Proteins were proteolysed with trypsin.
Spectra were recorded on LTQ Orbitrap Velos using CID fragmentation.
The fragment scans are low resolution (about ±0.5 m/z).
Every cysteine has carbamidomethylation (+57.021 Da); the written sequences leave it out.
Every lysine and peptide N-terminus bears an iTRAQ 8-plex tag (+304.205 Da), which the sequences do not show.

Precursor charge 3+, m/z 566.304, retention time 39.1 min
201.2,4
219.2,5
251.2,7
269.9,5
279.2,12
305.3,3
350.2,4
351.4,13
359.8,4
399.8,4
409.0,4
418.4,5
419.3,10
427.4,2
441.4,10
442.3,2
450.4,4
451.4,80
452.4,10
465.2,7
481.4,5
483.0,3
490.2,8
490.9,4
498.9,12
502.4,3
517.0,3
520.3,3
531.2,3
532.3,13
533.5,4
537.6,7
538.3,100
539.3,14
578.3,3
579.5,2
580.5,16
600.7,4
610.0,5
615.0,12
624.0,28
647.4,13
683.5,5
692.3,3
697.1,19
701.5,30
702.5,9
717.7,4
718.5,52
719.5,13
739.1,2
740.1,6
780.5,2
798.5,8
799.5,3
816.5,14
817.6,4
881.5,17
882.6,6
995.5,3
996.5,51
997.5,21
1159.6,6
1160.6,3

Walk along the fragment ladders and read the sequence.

A neutral mass of 1695.890 Da follows from the precursor at m/z 566.304 with charge 3+.

y ladder from the C-terminus, baseline water + proton = 19.018:
y1 451.4: +432.4 = K(+304.21)
y2 538.3: +86.9 = S
y3 701.5: +163.2 = Y
y4 816.5: +115.0 = D
Between the last y ion and the whole peptide (MH+): 880.4 = a gap, not read here

Start at 1.007 (a proton) and follow the b series from the N-terminus:
b1 419.3: +418.3 = N with the terminal +304.21
b2 532.3: +113.0 = L/I
b3 647.4: +115.1 = D
b4 718.5: +71.1 = A
b5 881.5: +163.0 = Y
b6 996.5: +115.0 = D
b7 1159.6: +163.1 = Y
From the final b ion to the full peptide (MH+, water subtracted): 519.3 = tentatively K(+304.21) + S, order unknown

Matched to NLDAYDYSK, 1695.893 Da calc. Caveat: nothing in these steps tells L from I.

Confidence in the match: secure, 99%
Identified fragments: 269.9 (y(2)++); 359.8 (b(4)++); 409.0 (y(4)++); 419.3 (b(1)+); 441.4 (b(5)++); 451.4 (y(1)+); 452.4 (y(1)+ 13C); 490.2 (y(5)++ or b(6)-H2O++); 498.9 (b(6)++); 520.3 (y(2)-H2O+); 532.3 (b(2)+); 533.5 (b(2)+ 13C); 538.3 (y(2)+); 539.3 (y(2)+ 13C); 580.5 (b(7)++); 615.0 (b(8)-H2O++); 624.0 (b(8)++); 647.4 (b(3)+); 683.5 (y(3)-H2O+); 701.5 (y(3)+); 702.5 (y(3)+ 13C); 718.5 (b(4)+); 719.5 (b(4)+ 13C); 798.5 (y(4)-H2O+); 816.5 (y(4)+); 817.6 (y(4)+ 13C); 881.5 (b(5)+); 882.6 (b(5)+ 13C); 996.5 (b(6)+); 997.5 (b(6)+ 13C); 1159.6 (b(7)+); 1160.6 (b(7)+ 13C)